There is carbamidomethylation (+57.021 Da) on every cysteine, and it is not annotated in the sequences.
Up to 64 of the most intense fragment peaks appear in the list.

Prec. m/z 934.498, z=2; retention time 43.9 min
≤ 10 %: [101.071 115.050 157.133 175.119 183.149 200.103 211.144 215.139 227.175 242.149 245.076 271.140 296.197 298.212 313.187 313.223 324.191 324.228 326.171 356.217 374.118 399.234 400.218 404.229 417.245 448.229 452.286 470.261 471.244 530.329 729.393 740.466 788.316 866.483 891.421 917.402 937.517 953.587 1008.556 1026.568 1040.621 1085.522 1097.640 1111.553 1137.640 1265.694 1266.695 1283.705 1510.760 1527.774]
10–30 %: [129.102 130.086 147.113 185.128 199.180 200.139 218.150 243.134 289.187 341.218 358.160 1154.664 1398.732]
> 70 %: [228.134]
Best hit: [Carbamyl]-ALLEDEGGSGRPLLQAAK
Assignment confidence: very strong
Alternative assignments: none found
Mods: carbamylation on the N-terminus | Protein: Talin-1 (TLN1, Q9Y490) | Protein positions: 596-613 | Observed mass: 1866.981 Da
Annotation:
imm. Q	101.071
b1	115.050
y1-H2O	129.102
y1-NH3	130.086
y1	147.113
int. PL-CO	183.149
int. LL-CO	199.180
int. QA	200.103
a2	200.139
int. PL	211.144
int. LE-CO	215.139
y2	218.150
int. LL	227.175
b2	228.134
int. LQ	242.149
int. LE	243.134
int. ED	245.076
int. QAA	271.140
y3	289.187
int. LQA	313.187
a3	313.223
int. PLL	324.228
b3	341.218
int. LLE	356.217
int. LED	358.160
int. EDE	374.118
y4-H2O	399.234
y4-NH3	400.218
y4	417.245
int. PLLQ	452.286
b4	470.261
int. LLED	471.244
y5	530.329
y7	740.466
y9	953.587
y10	1040.621
y11	1097.640
y12-NH3	1137.640
y12	1154.664
y13-H2O	1265.694
y13-H2O M+1	1266.695
y13	1283.705
y14	1398.732
y15-NH3	1510.760
y15	1527.774

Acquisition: Biological source: Homo sapiens. Experimental condition: clinical group: histologically normal; time: adult; material: monocytes; extract: basic reversed-phase peptide fractionation; method: basic reversed-phase fractionation, LTQ Orbitrap Velos; fraction: 04. Precursor fragmentation: HCD.